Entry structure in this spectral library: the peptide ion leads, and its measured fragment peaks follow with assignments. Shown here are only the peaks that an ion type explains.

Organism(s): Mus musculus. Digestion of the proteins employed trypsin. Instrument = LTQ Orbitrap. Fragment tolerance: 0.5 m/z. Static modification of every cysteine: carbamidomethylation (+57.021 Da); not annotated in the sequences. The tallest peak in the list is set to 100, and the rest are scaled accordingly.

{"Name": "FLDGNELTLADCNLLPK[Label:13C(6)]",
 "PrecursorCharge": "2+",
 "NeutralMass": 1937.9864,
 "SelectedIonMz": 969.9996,
 "peaks": {"363.5": [20, "y3+"], "659.5": [12, "b6-NH3+"], "772.4": [21, "b7-NH3+"], "865.5": [58, "y7+"], "866.6": [33, "y7+ M+1"], "936.6": [100, "y8+"], "937.5": [30, "y8+ M+1"], "985.6": [27, "b9-H2O+"], "1049.6": [50, "y9+"], "1050.8": [14, "y9+ M+1"], "1057.6": [20, "b10-NH3+"], "1074.5": [28, "b10+"], "1150.6": [81, "y10+"], "1151.6": [33, "y10+ M+1"], "1189.7": [26, "b11+"], "1263.8": [24, "y11+"], "1576.8": [31, "b14+"], "1577.8": [21, "b14+ M+1"], "1671.9": [19, "b15-H2O+"], "1672.9": [46, "b15-NH3+"], "1673.9": [21, "b15-NH3+ M+1"], "1689.8": [66, "b15+"], "1690.9": [83, "b15+ M+1"]}}
Conf.: almost certain, 99%